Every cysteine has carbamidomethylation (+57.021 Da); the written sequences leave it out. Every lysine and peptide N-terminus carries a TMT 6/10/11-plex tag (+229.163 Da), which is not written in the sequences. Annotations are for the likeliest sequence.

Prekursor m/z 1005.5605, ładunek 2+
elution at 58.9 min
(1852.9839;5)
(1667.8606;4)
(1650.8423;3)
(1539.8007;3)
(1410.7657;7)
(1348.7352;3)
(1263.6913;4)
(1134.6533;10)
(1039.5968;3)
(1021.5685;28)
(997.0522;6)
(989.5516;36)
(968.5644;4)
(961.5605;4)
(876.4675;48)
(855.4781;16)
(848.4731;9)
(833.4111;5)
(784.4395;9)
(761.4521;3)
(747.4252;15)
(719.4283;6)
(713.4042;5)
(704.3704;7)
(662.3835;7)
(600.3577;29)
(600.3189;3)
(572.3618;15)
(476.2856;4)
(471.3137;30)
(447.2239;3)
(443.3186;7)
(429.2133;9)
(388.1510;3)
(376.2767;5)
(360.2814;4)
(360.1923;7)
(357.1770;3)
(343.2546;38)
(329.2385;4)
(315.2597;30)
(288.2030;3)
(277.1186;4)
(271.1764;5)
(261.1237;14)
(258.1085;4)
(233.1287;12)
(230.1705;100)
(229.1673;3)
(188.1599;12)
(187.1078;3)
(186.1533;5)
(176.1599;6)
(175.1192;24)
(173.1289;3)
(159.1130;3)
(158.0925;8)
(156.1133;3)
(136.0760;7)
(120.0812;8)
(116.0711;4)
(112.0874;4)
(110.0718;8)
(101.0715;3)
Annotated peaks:
mz,ion
230.1705,intact tag
876.4675,b5
343.2546,b1
989.5516,b6
315.2597,a1
471.3137,b2
600.3577,b3
1021.5685,y9
175.1192,y1
747.4252,b4
572.3618,a3
261.1237,int(PY)
233.1287,int(PY-CO)
1134.6533,y10
848.4731,a5
158.0925,y1-NH3
120.0812,imm(F)
1410.7657,y12
136.0760,imm(Y)
360.1923,int(PYV)
443.3186,a2
662.3835,y6
719.4283,a4
997.0522,precursor-NH3(2+)
271.1764,y2-NH3
961.5605,a6
277.1186,int(EF)
258.1085,int(QE)
1263.6913,y11
476.2856,y4
112.0874,imm(R-NH3)
1667.8606,y14
159.1130,int(VS-CO)
1650.8423,y14-NH3
447.2239,int(PYVS)
1539.8007,y13
187.1078,int(VS)
761.4521,y7
1348.7352,b9
288.2030,y2
101.0715,imm(Q)
Proposed sequence: LQEFELPYVSVTSLR
Confidence: very strong, 99%
PTMs: only the fixed ones | Chemical formula: C90[13C]4H149N20[15N]O27 | Mass error: +1.4 ppm | Intensity explained: 81% | Backbone bonds with an ion: 11 of 14 | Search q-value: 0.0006 | From protein: Sorting nexin-17 (Snx17, Q8BVL3) | Organism: Mus musculus | Measured neutral mass: 2009.106 Da

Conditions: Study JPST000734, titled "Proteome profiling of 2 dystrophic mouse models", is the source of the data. Species of origin: Mus musculus. Enzyme used for proteolysis: trypsin. MS/MS on Q Exactive, fragmentation by HCD.